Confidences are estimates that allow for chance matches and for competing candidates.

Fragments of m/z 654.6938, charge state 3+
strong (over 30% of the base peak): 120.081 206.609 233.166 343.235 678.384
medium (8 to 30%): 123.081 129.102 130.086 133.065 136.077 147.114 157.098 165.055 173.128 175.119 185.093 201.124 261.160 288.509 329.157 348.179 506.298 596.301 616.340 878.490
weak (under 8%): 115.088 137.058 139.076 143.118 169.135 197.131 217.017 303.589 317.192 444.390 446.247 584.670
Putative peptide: IFPSPSLGGVESLATYPVK
Posterior probability: 90%
Precursor mass error: +4.4 ppm | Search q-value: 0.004 | Precursor neutral mass: 1961.060 Da | Residues the ladder does not order: I1-F2, P3-L13, A14-T15, P17-V18
Peak annotations: 147.11 -> y1, 343.24 -> y3, 506.30 -> y4, 678.38 -> y6, 261.16 -> b2, 129.10 -> y1-H2O, 130.09 -> y1-NH3, 233.17 -> a2, 157.10 -> int GV, 169.14 -> int PV-CO, 173.13 -> int SL-CO, 185.09 -> int PS, 197.13 -> int PV, 201.12 -> int SL, 120.08 -> F immonium, 136.08 -> Y immonium

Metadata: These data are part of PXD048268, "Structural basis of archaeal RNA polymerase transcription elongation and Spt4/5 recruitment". Biological source: Pyrococcus furiosus. Sample details: material: His-tag affinity eluate from cell lysate; genotype: His-tagged rpoD (RNA polymerase subunit D); treatment: pulldown bait: His-tagged RNA polymerase; time: 12 hours growth; medium: half-strength SME with yeast extract, peptone, pyruvate; setting: 95 °C, anaerobic. Digestion was done with trypsin. Data acquired on Q Exactive HF.